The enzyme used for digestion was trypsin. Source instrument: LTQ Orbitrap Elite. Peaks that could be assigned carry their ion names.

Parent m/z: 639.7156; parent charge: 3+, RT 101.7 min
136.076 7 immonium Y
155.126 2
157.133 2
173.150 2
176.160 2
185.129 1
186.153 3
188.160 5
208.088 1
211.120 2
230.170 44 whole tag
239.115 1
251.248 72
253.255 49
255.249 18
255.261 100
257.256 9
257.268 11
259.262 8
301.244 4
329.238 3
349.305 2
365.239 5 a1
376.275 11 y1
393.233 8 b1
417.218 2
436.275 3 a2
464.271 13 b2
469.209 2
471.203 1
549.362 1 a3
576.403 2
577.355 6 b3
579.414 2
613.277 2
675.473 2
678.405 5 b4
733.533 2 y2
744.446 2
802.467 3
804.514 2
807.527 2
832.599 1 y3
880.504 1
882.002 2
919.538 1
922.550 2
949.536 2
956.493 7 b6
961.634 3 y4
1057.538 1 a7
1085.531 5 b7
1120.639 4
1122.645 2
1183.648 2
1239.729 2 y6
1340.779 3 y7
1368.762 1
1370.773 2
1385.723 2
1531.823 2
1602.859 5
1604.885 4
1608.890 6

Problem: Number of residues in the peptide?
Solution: 10 residues.

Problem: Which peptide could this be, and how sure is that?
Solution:
1. [TMT6plex]-YALTYDEVK[TMT6plex]K[TMT6plex]: 0.99

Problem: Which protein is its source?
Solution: 40S ribosomal protein S4 (MGAL_10B081526, A0A8B6FLH7), residues 71 to 80.

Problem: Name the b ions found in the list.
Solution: b1, b2, b3, b4, b6 and b7.